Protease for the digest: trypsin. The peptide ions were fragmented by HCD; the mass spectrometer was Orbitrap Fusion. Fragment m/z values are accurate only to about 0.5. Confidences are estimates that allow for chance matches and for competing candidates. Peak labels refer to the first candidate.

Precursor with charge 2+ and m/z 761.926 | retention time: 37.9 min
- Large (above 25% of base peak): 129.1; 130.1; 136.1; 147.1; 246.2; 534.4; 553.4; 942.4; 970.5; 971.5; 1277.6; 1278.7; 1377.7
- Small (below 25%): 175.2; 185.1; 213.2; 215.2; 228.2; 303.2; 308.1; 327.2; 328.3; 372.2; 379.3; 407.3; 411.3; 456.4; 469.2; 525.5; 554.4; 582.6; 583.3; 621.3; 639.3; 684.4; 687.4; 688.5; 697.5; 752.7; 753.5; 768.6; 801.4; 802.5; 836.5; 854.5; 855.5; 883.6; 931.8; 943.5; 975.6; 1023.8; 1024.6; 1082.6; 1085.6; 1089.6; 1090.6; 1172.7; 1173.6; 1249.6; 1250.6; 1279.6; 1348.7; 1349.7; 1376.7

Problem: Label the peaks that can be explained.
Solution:
  246.2 y2
  456.4 y4
  553.4 y5
  836.5 y8
  1089.6 y10
  1348.7 y12
  175.2 b2
  303.2 b3
  687.4 b6
  970.5 b9
  534.4 b10(2+)
  1277.6 b12
  639.3 b12(2+)
  1376.7 b13
  129.1 y1-18
  228.2 y2-18
  975.6 y9-17
  1249.6 a12
  147.1 y1 or a2
  554.4 y5 M+1
  971.5 b9 M+1
  1090.6 y10 M+1
  1278.7 b12 M+1
  1349.7 y12 M+1

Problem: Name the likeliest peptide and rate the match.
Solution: SSQMPRPSVPPLVK
Match probability: 0.99